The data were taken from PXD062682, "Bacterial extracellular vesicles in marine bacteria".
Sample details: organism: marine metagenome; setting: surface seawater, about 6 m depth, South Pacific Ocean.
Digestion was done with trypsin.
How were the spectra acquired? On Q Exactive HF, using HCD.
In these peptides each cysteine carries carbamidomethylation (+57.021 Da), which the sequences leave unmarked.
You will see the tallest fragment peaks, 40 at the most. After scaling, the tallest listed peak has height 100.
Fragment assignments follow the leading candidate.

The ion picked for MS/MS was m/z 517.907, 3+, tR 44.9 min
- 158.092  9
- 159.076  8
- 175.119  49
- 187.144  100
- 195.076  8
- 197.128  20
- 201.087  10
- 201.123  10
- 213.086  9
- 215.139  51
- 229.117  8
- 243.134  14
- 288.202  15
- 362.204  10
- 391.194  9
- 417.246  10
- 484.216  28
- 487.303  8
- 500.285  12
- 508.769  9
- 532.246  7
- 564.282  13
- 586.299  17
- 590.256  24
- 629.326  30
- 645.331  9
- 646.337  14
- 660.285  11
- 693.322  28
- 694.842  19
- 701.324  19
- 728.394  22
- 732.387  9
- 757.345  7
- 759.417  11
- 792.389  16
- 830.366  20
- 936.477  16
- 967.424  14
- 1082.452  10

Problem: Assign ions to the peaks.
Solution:
y1+ 175.12
y4+ 586.30
y5+ 701.32
y6+ 830.37
y7+ 967.42
y7++ 484.22
y8+ 1082.45
y9++ 590.26
b2+ 215.14
y1-NH3+ 158.09
y11-H2O++ 660.29
b2-H2O+ 197.13
a2+ 187.14
int GT 159.08
int PD 213.09

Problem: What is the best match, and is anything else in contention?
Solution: TIGTPDHEDTYFR, probability 0.99

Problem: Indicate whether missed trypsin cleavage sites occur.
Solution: Count: 0.